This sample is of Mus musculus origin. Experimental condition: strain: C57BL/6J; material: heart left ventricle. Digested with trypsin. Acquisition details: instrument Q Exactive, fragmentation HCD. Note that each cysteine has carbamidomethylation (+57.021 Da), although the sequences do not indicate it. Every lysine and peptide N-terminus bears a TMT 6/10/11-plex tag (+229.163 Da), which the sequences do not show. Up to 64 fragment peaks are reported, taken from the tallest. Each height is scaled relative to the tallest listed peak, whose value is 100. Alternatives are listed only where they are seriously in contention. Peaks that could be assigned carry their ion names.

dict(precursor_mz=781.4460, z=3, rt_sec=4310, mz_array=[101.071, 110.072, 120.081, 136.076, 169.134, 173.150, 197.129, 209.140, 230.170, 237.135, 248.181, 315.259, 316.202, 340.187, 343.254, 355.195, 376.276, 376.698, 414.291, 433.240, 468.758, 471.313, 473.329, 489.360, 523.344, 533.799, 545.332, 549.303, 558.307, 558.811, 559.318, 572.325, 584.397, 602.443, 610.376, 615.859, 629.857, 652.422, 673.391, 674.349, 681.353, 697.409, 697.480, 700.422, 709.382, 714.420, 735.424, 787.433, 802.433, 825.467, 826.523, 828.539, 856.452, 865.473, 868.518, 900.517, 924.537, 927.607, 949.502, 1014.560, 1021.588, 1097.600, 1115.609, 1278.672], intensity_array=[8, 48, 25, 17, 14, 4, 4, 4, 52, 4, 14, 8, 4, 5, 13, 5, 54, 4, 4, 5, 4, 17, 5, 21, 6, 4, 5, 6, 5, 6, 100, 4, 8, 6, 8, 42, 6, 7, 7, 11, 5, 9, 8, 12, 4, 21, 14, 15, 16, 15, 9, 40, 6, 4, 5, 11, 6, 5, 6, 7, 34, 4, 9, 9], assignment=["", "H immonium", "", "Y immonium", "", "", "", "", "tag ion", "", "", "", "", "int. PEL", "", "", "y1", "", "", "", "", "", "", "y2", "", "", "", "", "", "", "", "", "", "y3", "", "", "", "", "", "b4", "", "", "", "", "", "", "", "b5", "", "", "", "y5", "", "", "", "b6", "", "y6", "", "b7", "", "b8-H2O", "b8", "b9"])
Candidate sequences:
1. GICNLLNTYHVPELIK (confidence 0.98)
Molecular formula: C101[13C]8H178N24[15N]2O28S | Theoretical neutral mass: 2341.3234 Da | Precursor mass error: -3.1 ppm | Cleavages seen: 11 of 15 | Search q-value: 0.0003 | Residues whose order the peaks leave open: G1-N4, P12-E13
Probable second peptide in the scan: LQLLEPFDK (2+), giving b2 471.313, b3 584.397, b4 697.480, y4 735.424, b5 826.523